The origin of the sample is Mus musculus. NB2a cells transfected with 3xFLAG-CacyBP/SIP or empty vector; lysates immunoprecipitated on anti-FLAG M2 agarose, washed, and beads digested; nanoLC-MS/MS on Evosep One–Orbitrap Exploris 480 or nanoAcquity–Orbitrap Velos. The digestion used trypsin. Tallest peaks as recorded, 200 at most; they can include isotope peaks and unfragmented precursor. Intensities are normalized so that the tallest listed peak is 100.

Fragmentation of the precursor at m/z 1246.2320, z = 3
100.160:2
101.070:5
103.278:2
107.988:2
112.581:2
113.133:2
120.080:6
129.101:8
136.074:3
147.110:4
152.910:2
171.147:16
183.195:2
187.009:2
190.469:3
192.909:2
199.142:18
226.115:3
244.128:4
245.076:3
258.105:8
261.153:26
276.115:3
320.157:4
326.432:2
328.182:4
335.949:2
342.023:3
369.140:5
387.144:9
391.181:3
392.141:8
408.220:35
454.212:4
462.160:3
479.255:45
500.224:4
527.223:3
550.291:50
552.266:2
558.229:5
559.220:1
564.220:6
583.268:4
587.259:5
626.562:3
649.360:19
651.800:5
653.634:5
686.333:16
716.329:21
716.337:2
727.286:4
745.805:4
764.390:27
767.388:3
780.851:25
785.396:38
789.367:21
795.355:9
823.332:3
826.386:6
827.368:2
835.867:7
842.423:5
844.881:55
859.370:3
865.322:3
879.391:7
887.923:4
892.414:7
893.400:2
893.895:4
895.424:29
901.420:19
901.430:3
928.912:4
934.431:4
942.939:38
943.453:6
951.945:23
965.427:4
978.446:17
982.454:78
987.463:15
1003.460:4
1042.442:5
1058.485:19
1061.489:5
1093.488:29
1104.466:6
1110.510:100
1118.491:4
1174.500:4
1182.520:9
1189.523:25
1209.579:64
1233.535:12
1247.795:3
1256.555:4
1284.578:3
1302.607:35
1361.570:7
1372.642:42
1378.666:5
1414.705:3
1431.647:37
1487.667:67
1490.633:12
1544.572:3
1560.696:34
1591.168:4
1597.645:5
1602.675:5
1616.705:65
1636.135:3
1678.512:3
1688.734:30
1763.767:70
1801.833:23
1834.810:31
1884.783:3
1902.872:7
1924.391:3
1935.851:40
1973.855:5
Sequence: VVEDDKVGTDMLEEQITAFEDYVQSMDVAAFNK - 99%
Modified residues: none
Chemical formula: C162H250N38O59S2
Termini: one end was not made by the enzyme
Residues whose order the peaks leave open: none
Peak assignments: imm(Q) 101.07; imm(F) 120.08; y1-H2O 129.10; imm(Y) 136.07; y1 147.11; a2 171.15; b2 199.14; y2-NH3 244.13; internal ED 245.08; internal EQ 258.11; y2 261.15; internal TAF 320.16; b3 328.18; internal EEQ 387.14; internal FED 392.14; y3 408.22; internal QSMD 462.16; y4 479.26; y5 550.29; b5 558.23; y6 649.36; b12^2 651.80; b6 686.33; b13^2 716.33; y7 764.39; b7-H2O 767.39; b14^2 780.85; b7 785.40; b15-H2O^2 835.87; b8 842.42; b15^2 844.88; b16-H2O^2 892.41; y8 895.42; b16^2 901.43; b17-H2O^2 942.94; b9 943.45; b17^2 951.95; y9-NH3 965.43; b18-H2O^2 978.45; y9 982.45; b18^2 987.46; b10 1058.49; y10-NH3 1093.49; y10 1110.51; b21-NH3^2 1174.50; b11 1189.52; y11 1209.58; b12 1302.61; y12 1372.64; b13 1431.65; y13 1487.67; b14 1560.70; y14 1616.71; b15 1688.73; y15 1763.77; b16 1801.83; y16 1834.81; b17 1902.87; y17 1935.85